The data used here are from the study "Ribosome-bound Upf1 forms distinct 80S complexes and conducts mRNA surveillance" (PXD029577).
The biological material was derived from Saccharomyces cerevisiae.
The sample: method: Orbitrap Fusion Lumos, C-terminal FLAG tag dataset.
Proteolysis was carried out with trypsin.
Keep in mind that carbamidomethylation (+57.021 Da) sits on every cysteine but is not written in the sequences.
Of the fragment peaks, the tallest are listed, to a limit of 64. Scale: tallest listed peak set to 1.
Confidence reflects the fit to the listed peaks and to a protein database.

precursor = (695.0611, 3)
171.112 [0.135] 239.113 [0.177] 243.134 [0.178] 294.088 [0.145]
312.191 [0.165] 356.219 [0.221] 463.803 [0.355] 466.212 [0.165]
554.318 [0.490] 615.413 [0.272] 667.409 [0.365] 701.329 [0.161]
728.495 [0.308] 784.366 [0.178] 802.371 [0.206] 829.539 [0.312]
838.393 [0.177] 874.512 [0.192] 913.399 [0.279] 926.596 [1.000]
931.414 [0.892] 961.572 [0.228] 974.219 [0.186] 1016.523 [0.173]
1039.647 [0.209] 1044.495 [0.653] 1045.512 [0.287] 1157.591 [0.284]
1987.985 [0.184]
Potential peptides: {"YGIETHTEILPTLLEIIK": 0.90}
Modifications: none
Chemical formula: C97H159N21O29
Calculated monoisotopic mass: 2082.1613 Da
Organism: Saccharomyces cerevisiae
Peak assignments: 171.112 int. GI, 239.113 int. TH, 243.134 int. IE, 312.191 int. LPT, 356.219 int. EIL, 463.803 y8++, 466.212 b8++, 554.318 int. PTLLE, 615.413 y5+, 667.409 int. PTLLEI, 701.329 b6+, 728.495 y6+, 784.366 b7-H2O+, 802.371 b7+, 829.539 y7+, 913.399 b8-H2O+, 926.596 y8+, 931.414 b8+, 1044.495 b9+, 1157.591 b10+